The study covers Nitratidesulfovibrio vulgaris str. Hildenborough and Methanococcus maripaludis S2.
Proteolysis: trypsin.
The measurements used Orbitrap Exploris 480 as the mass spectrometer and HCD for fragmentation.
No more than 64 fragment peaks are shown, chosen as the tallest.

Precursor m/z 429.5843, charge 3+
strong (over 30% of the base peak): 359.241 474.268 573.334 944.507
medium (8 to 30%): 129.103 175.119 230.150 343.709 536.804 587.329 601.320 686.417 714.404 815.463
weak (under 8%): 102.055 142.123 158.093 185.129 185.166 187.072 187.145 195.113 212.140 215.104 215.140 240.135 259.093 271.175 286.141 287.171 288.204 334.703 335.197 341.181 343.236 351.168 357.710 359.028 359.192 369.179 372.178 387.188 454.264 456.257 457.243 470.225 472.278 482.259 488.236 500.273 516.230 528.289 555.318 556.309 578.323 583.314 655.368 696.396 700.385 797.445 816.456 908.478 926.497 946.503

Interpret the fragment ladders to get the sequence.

Converting the precursor at m/z 429.5843 (3+) to neutral mass gives 1285.731 Da.

We read the y series from the C-terminus, starting from water plus a proton (19.018):
y1 175.119: +156.101 = R
y2 288.204: +113.085 = L/I
y3 359.241: +71.037 = A
y4 474.268: +115.027 = D
y5 573.334: +99.066 = V
y6 686.417: +113.083 = L/I
y7 815.463: +129.046 = E
y8 944.507: +129.044 = E
Subtract the last y ion from the whole peptide (MH+): 342.23 = unidentified residues

b series (read from the N-terminus; start 1.007, a proton):
b2 215.140: +214.133 = a gap that could be L/I + T
b3 343.236: +128.096 = K
b4 472.278: +129.042 = E
b5 601.320: +129.042 = E
b6 714.404: +113.084 = L/I

These steps get as far as (214.133 Da)KEELVDALR, leaving the gaps open. L stands for leucine or isoleucine, which have the same mass.

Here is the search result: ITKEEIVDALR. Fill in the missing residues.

214.133: IT, 214.132 by calculation
Peptide mass: 1285.724 Da (calculated).

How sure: 99%
Peak assignments:
| m/z | ion |
|---|---|
| 175.12 | y1 |
| 288.20 | y2 |
| 359.24 | y3 |
| 474.27 | y4 |
| 573.33 | y5 |
| 287.17 | y5^2 |
| 686.42 | y6 |
| 815.46 | y7 |
| 944.51 | y8 |
| 536.80 | y9^2 |
| 587.33 | y10^2 |
| 215.14 | b2 |
| 343.24 | b3 |
| 472.28 | b4 |
| 601.32 | b5 |
| 714.40 | b6 |
| 357.71 | b6^2 |
| 500.27 | b9^2 |
| 158.09 | y1-17 |
| 271.18 | y2-17 |
| 456.26 | y4-18 |
| 457.24 | y4-17 |
| 556.31 | y5-17 |
| 335.20 | y6-17^2 |
| 797.45 | y7-18 |
| 926.50 | y8-18 |
| 528.29 | y9-17^2 |
| 578.32 | y10-18^2 |
| 454.26 | b4-18 |
| 583.31 | b5-18 |
| 696.40 | b6-18 |
| 187.15 | a2 |
| 185.13 | internal-AL |
| 187.07 | internal-DA |
| 212.14 | internal-TK-18 |
| 215.10 | internal-VD |
| 230.15 | internal-TK |
| 259.09 | internal-EE |
| 286.14 | internal-VDA |
| 341.18 | internal-TKE-18 |
| 359.19 | internal-TKE |
| 369.18 | internal-KEE-18 |
| 372.18 | internal-EEI |
| 387.19 | internal-KEE |
| 488.24 | internal-TKEE |
| 102.06 | Imm-E |